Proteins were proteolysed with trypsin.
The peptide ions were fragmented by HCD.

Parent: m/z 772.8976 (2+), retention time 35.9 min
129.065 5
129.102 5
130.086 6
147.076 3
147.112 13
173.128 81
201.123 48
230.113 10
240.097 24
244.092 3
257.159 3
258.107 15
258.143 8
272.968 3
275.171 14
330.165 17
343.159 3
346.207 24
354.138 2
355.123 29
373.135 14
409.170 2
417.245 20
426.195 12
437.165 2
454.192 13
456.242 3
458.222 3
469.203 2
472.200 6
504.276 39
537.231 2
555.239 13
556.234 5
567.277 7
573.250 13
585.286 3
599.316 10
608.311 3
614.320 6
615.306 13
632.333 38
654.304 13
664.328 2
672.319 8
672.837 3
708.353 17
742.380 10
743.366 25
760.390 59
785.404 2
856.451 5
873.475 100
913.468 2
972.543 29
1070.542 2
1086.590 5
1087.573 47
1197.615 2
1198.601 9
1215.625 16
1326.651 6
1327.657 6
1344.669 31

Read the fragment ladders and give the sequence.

With a charge of 2+, the precursor at m/z 772.8976 amounts to 1543.781 Da as a neutral molecule.

For the y series, read from the C-terminus and start from water plus a proton (19.018):
y1 147.112: +128.094 = K
y2 275.171: +128.059 = Q
y3 346.207: +71.036 = A
y4 417.245: +71.038 = A
y5 504.276: +87.031 = S
y6 632.333: +128.057 = Q
y7 760.390: +128.057 = Q
y8 873.475: +113.085 = L/I
y9 972.543: +99.068 = V
y10 1087.573: +115.030 = tentatively D
y11 1215.625: +128.052 = Q
y12 1344.669: +129.044 = E
Step from the final y ion to the whole peptide (MH+): 200.12 = a gap that fits L/I + S, or T + V (order open)

The b ladder begins at 1.007 (a proton) and is read from the N-terminus:
b2 201.123: +200.116 = a gap that fits L/I + S, or T + V (order open)
b3 330.165: +129.042 = E
b4 458.222: +128.057 = Q
b5 573.250: +115.028 = tentatively D
b6 672.319: +99.069 = V
b7 785.404: +113.085 = L/I
b8 913.468: +128.064 = Q

Together the steps give [200.116]EQ[115.028]VLQQSAAQK, with each open stretch written as its mass. L stands for leucine or isoleucine, which have the same mass.

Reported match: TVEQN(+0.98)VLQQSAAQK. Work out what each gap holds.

TV weighs 200.116, for the gap of 200.116.
N(+0.98) weighs 115.027, for the gap of 115.028.
Peptide mass: 1543.784 Da (calculated).

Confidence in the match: confident
Explained peaks:
129.102 → y1-H2O
130.086 → y1-NH3
147.112 → y1
173.128 → a2
201.123 → b2
230.113 → internal SAA
240.097 → internal EQ-H2O
244.092 → internal QN(+0.98)
257.159 → y2-H2O
258.107 → internal EQ
258.143 → y2-NH3
275.171 → y2
330.165 → b3
343.159 → internal QN(+0.98)V
346.207 → y3
355.123 → internal EQN(+0.98)-H2O
373.135 → internal EQN(+0.98)
417.245 → y4
456.242 → internal QN(+0.98)VL
458.222 → b4
472.200 → internal VEQN(+0.98)
504.276 → y5
555.239 → b5-H2O
573.250 → b5
599.316 → y11-H2O^2
608.311 → y11^2
614.320 → y6-H2O
615.306 → y6-NH3
632.333 → y6
654.304 → b6-H2O
664.328 → y12-NH3^2
672.319 → b6
672.837 → y12^2
742.380 → y7-H2O
743.366 → y7-NH3
760.390 → y7
785.404 → b7
856.451 → y8-NH3
873.475 → y8
913.468 → b8
972.543 → y9
1070.542 → y10-NH3
1087.573 → y10
1197.615 → y11-H2O
1198.601 → y11-NH3
1215.625 → y11
1326.651 → y12-H2O
1327.657 → y12-NH3
1344.669 → y12